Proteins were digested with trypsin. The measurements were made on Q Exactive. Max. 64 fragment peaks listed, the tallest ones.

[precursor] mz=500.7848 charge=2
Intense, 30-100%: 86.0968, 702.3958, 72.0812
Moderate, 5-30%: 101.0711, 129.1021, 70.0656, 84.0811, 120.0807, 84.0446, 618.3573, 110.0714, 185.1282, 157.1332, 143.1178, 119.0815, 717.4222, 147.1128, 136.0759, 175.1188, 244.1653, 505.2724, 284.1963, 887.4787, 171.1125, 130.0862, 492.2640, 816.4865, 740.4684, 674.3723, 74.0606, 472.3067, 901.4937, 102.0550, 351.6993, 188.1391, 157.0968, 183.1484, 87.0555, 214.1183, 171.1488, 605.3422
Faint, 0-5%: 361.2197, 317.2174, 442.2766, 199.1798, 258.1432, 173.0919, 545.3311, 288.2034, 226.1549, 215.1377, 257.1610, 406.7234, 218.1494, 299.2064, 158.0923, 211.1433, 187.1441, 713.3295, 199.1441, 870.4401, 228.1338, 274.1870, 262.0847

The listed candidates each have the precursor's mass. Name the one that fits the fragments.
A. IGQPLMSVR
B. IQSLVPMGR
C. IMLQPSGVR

IGQPLMSVR, option A.

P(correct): 0.99
Peaks accounted for: 86.10 imm. L/I, 702.40 y6, 72.08 imm. V, 101.07 imm. Q, 70.07 imm. P, 84.04 imm. Q-NH3, 143.12 a2, 175.12 y1, 887.48 y8, 171.11 b2, 492.26 y4, 351.70 y6²⁺, 183.15 internal PL-CO, 605.34 y5, 361.22 y3, 257.16 y2-NH3, 406.72 y7-H2O²⁺, 158.09 y1-NH3, 211.14 internal PL, 870.44 y8-NH3, 274.19 y2
Likely co-fragmented peptide: AIVVITATGR/2 at m/z 500.81, with 185.13 b2, 284.20 b3, 505.27 y5, 618.36 y6, 717.42 y7